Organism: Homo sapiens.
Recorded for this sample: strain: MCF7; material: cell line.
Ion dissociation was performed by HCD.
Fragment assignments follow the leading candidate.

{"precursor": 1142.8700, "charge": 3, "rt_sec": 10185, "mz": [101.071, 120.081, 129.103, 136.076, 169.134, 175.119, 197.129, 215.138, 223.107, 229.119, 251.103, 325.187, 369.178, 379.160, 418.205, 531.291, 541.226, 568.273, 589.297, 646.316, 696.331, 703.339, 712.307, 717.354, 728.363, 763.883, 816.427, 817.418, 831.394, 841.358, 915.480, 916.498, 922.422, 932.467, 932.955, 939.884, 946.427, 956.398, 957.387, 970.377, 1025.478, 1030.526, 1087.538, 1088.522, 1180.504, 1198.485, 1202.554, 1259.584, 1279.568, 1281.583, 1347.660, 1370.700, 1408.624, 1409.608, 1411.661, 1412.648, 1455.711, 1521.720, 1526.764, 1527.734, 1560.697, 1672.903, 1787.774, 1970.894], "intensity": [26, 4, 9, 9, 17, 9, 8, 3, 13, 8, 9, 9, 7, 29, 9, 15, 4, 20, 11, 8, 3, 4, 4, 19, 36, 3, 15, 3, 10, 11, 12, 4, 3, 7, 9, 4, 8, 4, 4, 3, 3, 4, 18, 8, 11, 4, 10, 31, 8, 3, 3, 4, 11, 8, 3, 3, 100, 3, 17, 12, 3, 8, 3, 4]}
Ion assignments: 175.119 (y1+ +R), 418.205 (y3+ +QD), 531.291 (y4+ +I), 646.316 (y5+ +D), 717.354 (y6+ +A), 816.427 (y7+ +V), 915.480 (y8+ +V), 1030.526 (y9+ +D), 1087.538 (y10+ +G), 1202.554 (y11+ +D), 1259.584 (y12+ +G), 1455.711 (y14+ +PV), 728.363 (y14++), 1526.764 (y15+ +A), 763.883 (y15++), 251.103 (b2+ +SY), 379.160 (b3+ +Q), 589.297 (b5+ +PL), 703.339 (b6+ +N), 831.394 (b7+ +Q), 946.427 (b8+ +D), 1970.894 (b17+), 1025.478 (b9-H2O+), 223.107 (a2+), 169.134 (internal PV-CO), 197.129 (internal PV), 229.119 (internal EV), 325.187 (internal PLN), 369.178 (internal PVGD), 541.226 (internal PVGDGD), 568.273 (internal PLNQD), 101.071 (imm Q), 136.076 (imm Y)
Interpretation: SYQPLNQDPEQEEVELAPVGDGDVVADIQDR with an M+1 precursor (good); or SYQPLNQDPEQ(deam)EEVELAPVGDGDVVADIQDR (speculative)
Deamidation and a 13C precursor both add about 1 Da.
Calculated monoisotopic mass: 3424.5907 Da | Explained intensity: 74%